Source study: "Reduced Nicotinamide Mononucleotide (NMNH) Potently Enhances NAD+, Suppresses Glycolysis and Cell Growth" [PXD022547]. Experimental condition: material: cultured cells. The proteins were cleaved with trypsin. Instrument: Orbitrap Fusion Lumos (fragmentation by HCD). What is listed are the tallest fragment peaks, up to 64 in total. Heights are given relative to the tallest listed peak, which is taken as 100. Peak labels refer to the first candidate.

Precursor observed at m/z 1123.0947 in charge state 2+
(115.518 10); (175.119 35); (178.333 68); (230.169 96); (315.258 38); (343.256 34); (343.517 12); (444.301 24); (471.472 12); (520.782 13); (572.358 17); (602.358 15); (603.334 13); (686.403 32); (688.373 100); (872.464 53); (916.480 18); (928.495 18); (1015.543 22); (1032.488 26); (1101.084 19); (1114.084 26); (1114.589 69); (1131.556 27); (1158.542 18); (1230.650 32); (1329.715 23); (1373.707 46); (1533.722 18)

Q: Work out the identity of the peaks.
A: {"y1+ +R": 175.119, "y6+": 688.373, "y8+ +LD": 916.480, "y9+ +V": 1015.543, "y12+ +C[+57.0215]VV": 1373.707, "b1+ +[+229.1629]-L": 343.256, "b2+ +T": 444.301, "b3+ +Q": 572.358, "b4+ +N": 686.403, "b6+ +AD": 872.464, "b7+ +C[+57.0215]": 1032.488, "b8+ +V": 1131.556, "b9+ +V": 1230.650, "b10+ +V": 1329.715, "a1+": 315.258, "parent-H2O++": 1114.084, "parent-NH3++": 1114.589, "tag ion": 230.169}

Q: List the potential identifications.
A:
1. [+229.1629]-LTQNADC[+57.0215]VVVLDNTALNR | 99%

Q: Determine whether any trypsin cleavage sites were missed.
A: Missed sites: 0.